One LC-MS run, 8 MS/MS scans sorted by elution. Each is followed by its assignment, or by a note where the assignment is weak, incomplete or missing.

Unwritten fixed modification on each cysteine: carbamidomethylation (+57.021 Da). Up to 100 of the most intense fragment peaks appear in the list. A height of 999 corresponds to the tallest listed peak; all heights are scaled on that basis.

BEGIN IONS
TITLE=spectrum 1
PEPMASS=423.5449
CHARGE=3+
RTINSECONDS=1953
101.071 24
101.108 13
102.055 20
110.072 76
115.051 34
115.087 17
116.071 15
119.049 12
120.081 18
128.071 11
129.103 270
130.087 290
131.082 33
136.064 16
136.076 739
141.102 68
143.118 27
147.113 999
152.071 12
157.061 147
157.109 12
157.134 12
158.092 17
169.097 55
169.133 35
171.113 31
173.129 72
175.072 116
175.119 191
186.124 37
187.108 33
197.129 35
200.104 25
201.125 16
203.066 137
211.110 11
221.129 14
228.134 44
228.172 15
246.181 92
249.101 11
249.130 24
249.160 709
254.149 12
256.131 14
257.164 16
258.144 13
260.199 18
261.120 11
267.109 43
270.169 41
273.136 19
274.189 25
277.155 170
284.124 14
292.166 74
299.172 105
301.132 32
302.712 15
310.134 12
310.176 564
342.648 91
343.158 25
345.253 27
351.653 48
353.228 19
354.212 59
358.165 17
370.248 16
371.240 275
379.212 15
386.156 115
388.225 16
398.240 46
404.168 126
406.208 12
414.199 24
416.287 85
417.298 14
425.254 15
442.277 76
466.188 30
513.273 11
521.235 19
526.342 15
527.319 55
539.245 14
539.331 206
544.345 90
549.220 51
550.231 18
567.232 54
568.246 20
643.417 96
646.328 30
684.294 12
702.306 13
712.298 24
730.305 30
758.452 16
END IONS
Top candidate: EHHYYPAPVR, confident, 99%
Monoisotopic mass: 1267.6098 Da
Bonds covered: 8 of 9
Measured neutral mass: 1267.613 Da
Fragment ions: a1 102.055, immonium H 110.072, immonium Y 136.076, y1-H2O 157.109, y1-NH3 158.092, y1 175.119, y3²⁺ 186.124, b2-H2O 249.101, y2-NH3 257.164, b2 267.109, y5²⁺ 270.169, y2 274.189, y3-H2O 353.228, y3-NH3 354.212, y3 371.240, b3-H2O 386.156, b3 404.168, y4-NH3 425.254, y4 442.277, y5 539.331, b4-H2O 549.220, b4 567.232
Another precursor seems to contribute: SDVQAVVK (2+), giving y1 147.113, b2 203.066, y2 246.181, y3 345.253, y4 416.287, y5 544.345, y6 643.417

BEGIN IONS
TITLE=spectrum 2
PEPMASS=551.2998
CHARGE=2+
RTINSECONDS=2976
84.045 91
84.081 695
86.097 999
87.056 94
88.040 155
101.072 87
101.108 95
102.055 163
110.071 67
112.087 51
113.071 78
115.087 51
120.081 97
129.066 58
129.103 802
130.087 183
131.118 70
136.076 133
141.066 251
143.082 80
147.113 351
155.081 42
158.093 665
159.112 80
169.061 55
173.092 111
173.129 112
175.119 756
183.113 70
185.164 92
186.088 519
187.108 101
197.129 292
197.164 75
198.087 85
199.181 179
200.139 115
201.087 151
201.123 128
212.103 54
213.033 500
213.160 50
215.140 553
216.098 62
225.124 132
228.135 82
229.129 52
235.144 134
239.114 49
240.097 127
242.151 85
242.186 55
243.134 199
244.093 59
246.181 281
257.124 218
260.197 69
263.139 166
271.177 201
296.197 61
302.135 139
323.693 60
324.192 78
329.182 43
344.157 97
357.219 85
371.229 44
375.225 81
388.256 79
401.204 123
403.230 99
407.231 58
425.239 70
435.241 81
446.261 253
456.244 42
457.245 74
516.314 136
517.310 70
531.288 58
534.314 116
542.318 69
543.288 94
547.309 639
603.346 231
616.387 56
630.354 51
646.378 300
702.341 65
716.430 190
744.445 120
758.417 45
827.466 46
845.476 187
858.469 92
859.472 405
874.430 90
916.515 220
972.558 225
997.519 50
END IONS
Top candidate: NAAELSQQLK, confident, 99%
Monoisotopic mass: 1100.5826 Da
Bonds covered: 8 of 9
Measured neutral mass: 1100.585 Da
Fragment ions: immonium E-H2O 84.045, immonium K-NH3 84.081, immonium L/I 86.097, a1 87.056, immonium Q 101.072, immonium K 101.108, immonium E 102.055, y1-H2O 129.103, y1-NH3 130.087, y1 147.113, a2 158.093, b2-NH3 169.061, b2 186.088, a3 229.129, b3-H2O 239.114, b3-NH3 240.097, y2-H2O 242.186, b3 257.124, y2 260.197, internal LSQ 329.182, internal SQQ 344.157, y3-NH3 371.229, y3 388.256, internal AELS 401.204, y4 516.314, y5 603.346, y6 716.430, y7-H2O 827.466, y7 845.476, y8 916.515

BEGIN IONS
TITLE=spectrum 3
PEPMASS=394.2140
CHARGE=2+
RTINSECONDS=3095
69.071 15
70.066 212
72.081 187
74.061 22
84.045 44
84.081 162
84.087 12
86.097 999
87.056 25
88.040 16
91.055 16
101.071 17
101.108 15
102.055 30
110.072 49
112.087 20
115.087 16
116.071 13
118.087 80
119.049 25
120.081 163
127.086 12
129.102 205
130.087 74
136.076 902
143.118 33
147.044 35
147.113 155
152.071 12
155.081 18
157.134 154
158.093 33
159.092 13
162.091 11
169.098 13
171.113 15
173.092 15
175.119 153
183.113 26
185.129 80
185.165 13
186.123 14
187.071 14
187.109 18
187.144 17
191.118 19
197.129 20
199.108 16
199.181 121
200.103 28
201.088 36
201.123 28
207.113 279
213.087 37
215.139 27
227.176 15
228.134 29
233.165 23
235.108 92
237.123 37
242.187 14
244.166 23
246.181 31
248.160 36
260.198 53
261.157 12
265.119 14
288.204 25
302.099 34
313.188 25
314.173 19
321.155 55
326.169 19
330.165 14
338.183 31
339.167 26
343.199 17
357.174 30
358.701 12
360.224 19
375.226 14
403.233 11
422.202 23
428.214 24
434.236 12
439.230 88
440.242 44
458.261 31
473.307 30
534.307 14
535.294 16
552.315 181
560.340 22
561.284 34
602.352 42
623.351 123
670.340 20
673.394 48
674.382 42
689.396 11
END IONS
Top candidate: no confident match
Measured neutral mass: 786.413 Da

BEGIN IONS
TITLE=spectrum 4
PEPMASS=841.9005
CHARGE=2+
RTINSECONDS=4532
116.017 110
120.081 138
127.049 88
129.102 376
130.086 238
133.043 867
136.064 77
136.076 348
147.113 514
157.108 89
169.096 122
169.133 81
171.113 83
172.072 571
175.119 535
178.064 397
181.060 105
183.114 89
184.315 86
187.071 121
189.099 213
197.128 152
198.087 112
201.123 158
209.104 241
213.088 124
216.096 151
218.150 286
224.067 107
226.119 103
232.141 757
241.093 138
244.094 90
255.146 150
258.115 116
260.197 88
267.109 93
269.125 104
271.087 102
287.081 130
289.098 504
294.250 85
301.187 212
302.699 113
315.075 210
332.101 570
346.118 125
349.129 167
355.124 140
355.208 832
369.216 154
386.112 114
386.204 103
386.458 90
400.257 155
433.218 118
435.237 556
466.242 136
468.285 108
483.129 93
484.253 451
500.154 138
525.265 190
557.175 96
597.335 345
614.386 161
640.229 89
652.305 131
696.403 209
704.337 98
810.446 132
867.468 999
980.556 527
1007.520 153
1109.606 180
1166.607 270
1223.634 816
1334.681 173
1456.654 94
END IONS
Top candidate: GNCQGGEIGNVLEHAK, confident, 99%
Monoisotopic mass: 1681.7842 Da
Bonds covered: 14 of 15
Measured neutral mass: 1681.786 Da
Fragment ions: y1-H2O 129.102, y1-NH3 130.086, immonium C(cam) 133.043, y1 147.113, internal IG 171.113, b2 172.072, internal GE 187.071, y2-NH3 201.123, internal HA 209.104, y2 218.150, internal GGE 244.094, internal EH 267.109, internal CQ 289.098, b3-NH3 315.075, b3 332.101, internal CQG 346.118, y3 355.208, y4-H2O 466.242, y4 484.253, b5-NH3 500.154, b6-NH3 557.175, y5 597.335, y6 696.403, y7 810.446, y8 867.468, y9 980.556, y10 1109.606, y11 1166.607, y12 1223.634, y13-NH3 1334.681

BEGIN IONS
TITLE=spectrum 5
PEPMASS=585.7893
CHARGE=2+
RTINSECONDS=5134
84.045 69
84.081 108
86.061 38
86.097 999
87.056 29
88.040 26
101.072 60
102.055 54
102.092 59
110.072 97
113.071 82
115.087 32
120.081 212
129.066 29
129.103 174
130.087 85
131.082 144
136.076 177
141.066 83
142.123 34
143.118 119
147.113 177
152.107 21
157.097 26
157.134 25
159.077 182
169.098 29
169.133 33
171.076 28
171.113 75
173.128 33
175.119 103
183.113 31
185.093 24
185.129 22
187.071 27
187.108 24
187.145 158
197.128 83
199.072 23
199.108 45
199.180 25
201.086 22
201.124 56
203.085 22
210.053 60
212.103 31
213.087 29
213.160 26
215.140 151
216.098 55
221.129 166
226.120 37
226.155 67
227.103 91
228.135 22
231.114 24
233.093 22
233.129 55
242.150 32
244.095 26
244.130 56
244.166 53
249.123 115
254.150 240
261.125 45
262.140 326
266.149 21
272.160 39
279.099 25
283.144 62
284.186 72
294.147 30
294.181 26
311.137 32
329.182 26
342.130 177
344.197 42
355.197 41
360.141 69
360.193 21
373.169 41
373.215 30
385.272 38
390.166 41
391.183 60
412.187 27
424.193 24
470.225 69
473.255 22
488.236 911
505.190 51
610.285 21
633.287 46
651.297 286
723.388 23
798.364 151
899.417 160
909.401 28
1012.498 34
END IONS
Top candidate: GTLTFYPEDK, confident, 99%
Monoisotopic mass: 1169.5605 Da
Bonds covered: 8 of 9
Measured neutral mass: 1169.564 Da
Fragment ions: immonium E-H2O 84.045, immonium K-NH3 84.081, immonium L/I 86.097, immonium D 88.040, immonium E 102.055, immonium F 120.081, y1-H2O 129.103, y1-NH3 130.087, a2 131.082, immonium Y 136.076, b2-H2O 141.066, y1 147.113, b2 159.077, internal TL-CO 187.145, internal TL-H2O 197.128, internal PE-CO 199.108, internal TL 215.140, internal TF-CO 221.129, internal PE 227.103, internal TF-H2O 231.114, internal YP-CO 233.129, y2-H2O 244.130, a3 244.166, internal TF 249.123, b3-H2O 254.150, internal YP 261.125, y2 262.140, b3 272.160, internal FY-CO 283.144, internal FY 311.137, internal PED 342.130, b4-H2O 355.197, y3-H2O 373.169, internal YPE 390.166, y3 391.183, internal TFY 412.187, y4-H2O 470.225, y4 488.236, internal YPED 505.190, y5-H2O 633.287, y5 651.297, y6 798.364, y7 899.417, y8 1012.498

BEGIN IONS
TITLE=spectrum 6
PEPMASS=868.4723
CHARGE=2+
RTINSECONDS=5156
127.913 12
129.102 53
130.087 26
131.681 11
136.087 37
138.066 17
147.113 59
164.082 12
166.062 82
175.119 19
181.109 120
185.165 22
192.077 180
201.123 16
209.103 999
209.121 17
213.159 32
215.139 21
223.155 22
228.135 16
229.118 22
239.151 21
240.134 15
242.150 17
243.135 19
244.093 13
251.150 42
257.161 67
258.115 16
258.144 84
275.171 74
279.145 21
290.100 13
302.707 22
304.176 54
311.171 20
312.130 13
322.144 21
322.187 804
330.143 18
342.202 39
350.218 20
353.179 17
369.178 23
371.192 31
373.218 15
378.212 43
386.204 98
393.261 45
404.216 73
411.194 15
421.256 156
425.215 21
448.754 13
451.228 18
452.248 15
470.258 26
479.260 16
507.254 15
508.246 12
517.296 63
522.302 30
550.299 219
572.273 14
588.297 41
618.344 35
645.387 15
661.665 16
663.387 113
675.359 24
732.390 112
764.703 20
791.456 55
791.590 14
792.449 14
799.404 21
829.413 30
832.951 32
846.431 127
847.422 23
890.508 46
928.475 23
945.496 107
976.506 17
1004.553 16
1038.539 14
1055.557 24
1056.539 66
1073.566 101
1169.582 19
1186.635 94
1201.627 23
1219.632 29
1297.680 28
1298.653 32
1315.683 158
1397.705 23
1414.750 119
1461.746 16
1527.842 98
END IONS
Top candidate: AHLVEIQVNGGTIEQK, confident, 99%
Monoisotopic mass: 1734.9264 Da
Bonds covered: 15 of 15
Measured neutral mass: 1734.930 Da
Fragment ions: y1-H2O 129.102, y1-NH3 130.087, y1 147.113, a2 181.109, internal LV-CO 185.165, internal VE-CO 201.123, b2 209.103, internal LV 213.159, internal TI 215.139, internal HL-CO 223.155, internal QV 228.135, internal VE 229.118, internal IQ 242.150, internal EI 243.135, internal HL 251.150, y2-H2O 257.161, y2-NH3 258.144, y2 275.171, b3-H2O 304.176, b3 322.187, internal NGGT 330.143, internal LVE 342.202, internal HLV 350.218, internal EIQ-H2O 353.179, internal EIQ 371.192, y3-H2O 386.204, a4 393.261, y3 404.216, b4 421.256, internal VEIQ 470.258, internal HLVE 479.260, y4 517.296, a5 522.302, b5 550.299, y5 618.344, b6 663.387, y6 675.359, y7 732.390, y8-NH3 829.413, y15²⁺ 832.951, y8 846.431, b8 890.508, y9-NH3 928.475, y9 945.496, b9 1004.553, y10-H2O 1055.557, y10-NH3 1056.539, y10 1073.566, y11 1186.635, b12-H2O 1201.627, b12 1219.632, y12-H2O 1297.680, y12-NH3 1298.653, y12 1315.683, y13-NH3 1397.705, y13 1414.750, b14 1461.746, y14 1527.842

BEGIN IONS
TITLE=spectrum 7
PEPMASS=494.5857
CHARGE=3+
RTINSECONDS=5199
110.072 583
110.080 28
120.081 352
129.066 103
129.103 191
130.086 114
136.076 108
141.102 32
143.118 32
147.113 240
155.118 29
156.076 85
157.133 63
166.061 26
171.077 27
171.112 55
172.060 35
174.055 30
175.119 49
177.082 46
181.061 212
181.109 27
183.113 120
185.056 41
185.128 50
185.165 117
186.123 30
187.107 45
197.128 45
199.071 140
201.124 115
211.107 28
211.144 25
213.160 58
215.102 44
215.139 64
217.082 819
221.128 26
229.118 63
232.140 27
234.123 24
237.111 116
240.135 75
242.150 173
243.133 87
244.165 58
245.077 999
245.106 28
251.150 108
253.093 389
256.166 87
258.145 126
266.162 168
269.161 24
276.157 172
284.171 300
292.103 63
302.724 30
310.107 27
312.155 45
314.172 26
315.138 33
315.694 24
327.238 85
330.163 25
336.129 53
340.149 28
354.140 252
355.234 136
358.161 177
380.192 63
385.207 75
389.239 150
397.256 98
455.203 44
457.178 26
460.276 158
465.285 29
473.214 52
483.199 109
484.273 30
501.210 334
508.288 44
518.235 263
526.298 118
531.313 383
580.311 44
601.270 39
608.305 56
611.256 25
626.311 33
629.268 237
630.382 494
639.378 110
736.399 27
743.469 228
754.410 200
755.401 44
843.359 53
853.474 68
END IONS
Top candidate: HDTFQVDLELHK, confident, 99%
Monoisotopic mass: 1480.7310 Da
Bonds covered: 10 of 11
Measured neutral mass: 1480.735 Da
Fragment ions: immonium H 110.072, immonium F 120.081, y1-H2O 129.103, y1-NH3 130.086, y1 147.113, b2 253.093, y2-H2O 266.162, y2 284.171, b5²⁺ 315.138, b3-H2O 336.129, internal DLE-H2O 340.149, b3 354.140, internal DLE 358.161, internal ELH 380.192, y3 397.256, a4 473.214, b4-H2O 483.199, b4 501.210, y4-H2O 508.288, y4 526.298, a5 601.270, b5-H2O 611.256, b5 629.268, y5 639.378, y6-H2O 736.399, y6 754.410, b7 843.359, y7 853.474

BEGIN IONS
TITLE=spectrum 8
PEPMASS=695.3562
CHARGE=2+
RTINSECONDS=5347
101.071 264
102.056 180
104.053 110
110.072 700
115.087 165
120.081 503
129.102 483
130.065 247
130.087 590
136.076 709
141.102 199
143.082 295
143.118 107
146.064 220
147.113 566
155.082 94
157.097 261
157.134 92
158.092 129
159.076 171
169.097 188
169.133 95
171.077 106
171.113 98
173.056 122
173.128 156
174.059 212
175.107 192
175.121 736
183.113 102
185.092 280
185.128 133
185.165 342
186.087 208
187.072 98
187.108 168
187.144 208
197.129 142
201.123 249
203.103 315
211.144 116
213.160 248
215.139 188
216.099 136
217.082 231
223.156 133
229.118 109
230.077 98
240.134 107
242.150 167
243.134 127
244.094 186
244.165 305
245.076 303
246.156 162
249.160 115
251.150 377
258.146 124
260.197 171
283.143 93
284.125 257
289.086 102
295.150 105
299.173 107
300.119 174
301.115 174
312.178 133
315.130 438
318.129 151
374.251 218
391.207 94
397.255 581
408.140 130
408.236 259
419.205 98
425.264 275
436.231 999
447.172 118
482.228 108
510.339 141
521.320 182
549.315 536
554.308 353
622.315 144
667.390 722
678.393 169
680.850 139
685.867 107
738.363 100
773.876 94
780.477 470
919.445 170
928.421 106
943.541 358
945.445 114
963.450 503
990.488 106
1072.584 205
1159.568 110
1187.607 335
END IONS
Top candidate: TTDEYILELHR, confident, 99%
Monoisotopic mass: 1388.6936 Da
Bonds covered: 9 of 10
Measured neutral mass: 1388.698 Da
Fragment ions: immonium E 102.056, immonium H 110.072, immonium Y 136.076, y1-NH3 158.092, a2 175.107, y1 175.121, b2-H2O 185.092, b2 203.103, y2-NH3 295.150, b3-H2O 300.119, y2 312.178, b3 318.129, internal DEY 408.140, y3-NH3 408.236, y3 425.264, b4 447.172, y4 554.308, y5 667.390, y6 780.477, y7 943.541, y8 1072.584, y9 1187.607

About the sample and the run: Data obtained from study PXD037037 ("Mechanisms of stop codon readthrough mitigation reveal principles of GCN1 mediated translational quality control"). Species listed for the study: Caenorhabditis elegans and Homo sapiens. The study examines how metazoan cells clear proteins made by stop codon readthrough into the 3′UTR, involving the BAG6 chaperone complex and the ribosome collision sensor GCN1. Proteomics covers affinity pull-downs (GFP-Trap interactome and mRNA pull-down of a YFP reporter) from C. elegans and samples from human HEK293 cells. Digestion of the proteins employed trypsin. The instrument in this experiment was Q Exactive HF; ions were fragmented by HCD.